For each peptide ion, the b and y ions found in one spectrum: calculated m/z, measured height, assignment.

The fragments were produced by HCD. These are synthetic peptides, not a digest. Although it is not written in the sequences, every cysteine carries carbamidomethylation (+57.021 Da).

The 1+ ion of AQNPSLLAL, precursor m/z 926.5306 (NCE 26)
(200.103, 10%) b2,
(314.146, 22%) b3,
(411.199, 4%) b4,
(429.307, 2%) y4,
(498.231, 10%) b5,
(611.315, 64%) b6,
(613.392, 100%) y6,
(724.399, 100%) b7,
(727.435, 20%) y7,
(795.436, 79%) b8

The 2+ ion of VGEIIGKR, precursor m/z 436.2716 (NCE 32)
(157.097, 27%) b2,
(175.119, 59%) y1,
(237.163, 3%) y4 2+,
(286.140, 40%) b3,
(293.705, 6%) y5 2+,
(303.214, 4%) y2,
(349.216, 10%) b7 2+,
(358.227, 5%) y6 2+,
(360.235, 51%) y3,
(386.737, 30%) y7 2+,
(399.224, 7%) b4,
(473.319, 80%) y4,
(586.404, 51%) y5,
(715.446, 25%) y6,
(772.468, 100%) y7

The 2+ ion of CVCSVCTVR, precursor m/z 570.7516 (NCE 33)
(175.119, 10%) y1,
(260.106, 22%) b2,
(274.187, 2%) y2,
(375.235, 5%) y3,
(420.137, 6%) b3,
(441.202, 4%) y7 2+,
(507.169, 2%) b4,
(535.266, 18%) y4,
(634.334, 10%) y5,
(721.366, 33%) y6,
(881.397, 100%) y7,
(980.465, 5%) y8

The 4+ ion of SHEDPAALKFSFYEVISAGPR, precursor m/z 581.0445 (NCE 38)
(175.119, 9%) y1,
(225.098, 38%) b2,
(244.135, 1%) y5 2+,
(272.172, 4%) y2,
(319.132, 1%) b6 2+,
(329.193, 24%) y3,
(354.141, 11%) b3,
(400.230, 29%) y4,
(469.168, 30%) b4,
(487.262, 100%) y5,
(548.775, 3%) b10 2+,
(592.291, 5%) b11 2+,
(600.346, 49%) y6,
(637.258, 8%) b6,
(665.825, 3%) b12 2+,
(699.415, 12%) y7,
(708.295, 18%) b7,
(747.357, 3%) b13 2+,
(811.878, 3%) b14 2+,
(821.379, 25%) b8,
(828.457, 5%) y8,
(949.474, 3%) b9,
(1096.542, 3%) b10

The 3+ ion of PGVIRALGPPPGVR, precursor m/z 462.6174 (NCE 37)
(155.081, 18%) b2,
(175.119, 22%) y1,
(214.634, 2%) y4 2+,
(254.150, 7%) b3,
(262.171, 6%) b5 2+,
(263.161, 7%) y5 2+,
(297.690, 3%) b6 2+,
(311.687, 4%) y6 2+,
(331.209, 3%) y3,
(354.232, 1%) b7 2+,
(382.742, 7%) b8 2+,
(428.262, 39%) y4,
(431.269, 4%) b9 2+,
(510.309, 4%) y10 2+,
(523.335, 4%) b5,
(525.314, 43%) y5,
(566.851, 12%) y11 2+,
(594.372, 5%) b6,
(616.385, 18%) y12 2+,
(622.367, 14%) y6,
(644.896, 100%) y13 2+,
(679.389, 20%) y7,
(707.456, 3%) b7,
(764.478, 45%) b8,
(792.473, 9%) y8,
(863.510, 12%) y9

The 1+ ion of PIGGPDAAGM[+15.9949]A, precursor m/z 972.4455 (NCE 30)
(211.144, 10%) b2,
(294.112, 14%) y3,
(325.187, 30%) b4,
(365.149, 20%) y4,
(436.186, 16%) y5,
(537.267, 100%) b6,
(608.304, 47%) b7,
(648.266, 66%) y7,
(679.341, 75%) b8,
(705.287, 31%) y8,
(736.362, 14%) b9,
(762.309, 65%) y9

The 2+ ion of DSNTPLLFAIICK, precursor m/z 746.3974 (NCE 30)
(147.113, 5%) y1,
(203.066, 8%) b2,
(307.143, 26%) y2,
(317.109, 13%) b3,
(418.157, 34%) b4,
(420.228, 21%) y3,
(533.312, 12%) y4,
(537.823, 16%) y9 2+,
(588.346, 4%) y10 2+,
(604.349, 16%) y5,
(741.378, 1%) b7,
(751.417, 28%) y6,
(864.501, 20%) y7,
(977.585, 10%) y8,
(1074.638, 100%) y9,
(1175.686, 7%) y10

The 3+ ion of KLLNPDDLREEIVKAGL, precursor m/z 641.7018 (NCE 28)
(132.102, 7%) y1,
(189.123, 5%) y2,
(242.186, 7%) b2,
(260.160, 6%) y3,
(355.270, 7%) b3,
(388.255, 11%) y4,
(469.313, 4%) b4,
(487.324, 3%) y5,
(507.801, 3%) y9 2+,
(533.306, 1%) b9 2+,
(564.343, 100%) y10 2+,
(600.408, 1%) y6,
(621.856, 8%) y11 2+,
(662.349, 6%) b11 2+,
(681.393, 3%) b6,
(718.891, 7%) b12 2+,
(727.896, 33%) y13 2+,
(768.425, 15%) b13 2+,
(784.918, 23%) y14 2+,
(796.420, 36%) b7,
(832.473, 11%) b14 2+,
(841.460, 38%) y15 2+,
(867.991, 2%) b15 2+,
(896.502, 1%) b16 2+,
(898.002, 20%) y16 2+,
(909.504, 1%) b8

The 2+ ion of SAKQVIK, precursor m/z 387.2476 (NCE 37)
(147.113, 100%) y1,
(159.076, 21%) b2,
(260.197, 34%) y2,
(287.171, 24%) b3,
(308.213, 5%) y5 2+,
(343.732, 6%) y6 2+,
(359.265, 15%) y3,
(415.230, 56%) b4,
(487.324, 18%) y4,
(514.298, 34%) b5,
(615.419, 15%) y5

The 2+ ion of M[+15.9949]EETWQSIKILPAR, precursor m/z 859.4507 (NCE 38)
(175.119, 45%) y1,
(246.156, 3%) y2,
(277.085, 47%) b2,
(343.209, 87%) y3,
(406.128, 34%) b3,
(456.293, 67%) y4,
(507.176, 22%) b4,
(513.327, 3%) y9 2+,
(569.377, 48%) y5,
(606.367, 8%) y10 2+,
(656.890, 8%) y11 2+,
(697.472, 65%) y6,
(721.412, 4%) y12 2+,
(810.556, 33%) y7,
(897.588, 100%) y8,
(1025.647, 78%) y9,
(1211.726, 50%) y10,
(1262.609, 2%) b10,
(1312.774, 37%) y11,
(1441.816, 15%) y12,
(1570.859, 4%) y13

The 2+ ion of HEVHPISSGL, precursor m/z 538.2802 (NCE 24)
(132.102, 17%) y1,
(189.123, 24%) y2,
(267.109, 22%) b2,
(276.155, 10%) y3,
(357.190, 37%) b6 2+,
(363.187, 51%) y4,
(366.177, 10%) b3,
(400.706, 62%) b7 2+,
(444.222, 38%) b8 2+,
(472.733, 83%) b9 2+,
(503.236, 92%) b4,
(573.324, 100%) y6,
(713.373, 91%) b6,
(800.405, 14%) b7,
(809.452, 24%) y8,
(887.437, 5%) b8,
(938.494, 25%) y9,
(944.458, 13%) b9